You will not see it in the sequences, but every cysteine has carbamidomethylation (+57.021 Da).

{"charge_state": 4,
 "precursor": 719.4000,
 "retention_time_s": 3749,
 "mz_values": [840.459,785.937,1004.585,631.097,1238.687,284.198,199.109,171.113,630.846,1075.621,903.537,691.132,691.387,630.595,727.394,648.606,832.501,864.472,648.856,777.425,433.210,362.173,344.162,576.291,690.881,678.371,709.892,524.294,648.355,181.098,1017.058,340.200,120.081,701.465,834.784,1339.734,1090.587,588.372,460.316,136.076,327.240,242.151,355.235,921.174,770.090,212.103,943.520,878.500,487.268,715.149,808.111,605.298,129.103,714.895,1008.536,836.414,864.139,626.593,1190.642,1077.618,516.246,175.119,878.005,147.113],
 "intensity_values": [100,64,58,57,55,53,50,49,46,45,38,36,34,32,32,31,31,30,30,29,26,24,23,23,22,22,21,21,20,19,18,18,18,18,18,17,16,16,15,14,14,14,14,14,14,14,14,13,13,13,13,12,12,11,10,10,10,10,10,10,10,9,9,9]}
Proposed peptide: LGLAPNKFFM(ox)AIPFIRPLRDWLSR
Estimated confidence: 55%
Measured neutral mass: 2873.571 Da
Ion assignments: b3 at 284.198, b2 at 171.113, y23^4 at 691.132, y23^4 M+1 at 691.387, y21^4 at 648.606, y21^3 at 864.472, y21^4 M+1 at 648.856, imm. F at 120.081, a4 at 327.240, b4 at 355.235, y23^3 at 921.174, precursor-NH3^4 at 715.149, y1 at 175.119

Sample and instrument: The sample under study is from Homo sapiens. Protein digestion was performed with trypsin. Fragmentation technique: HCD.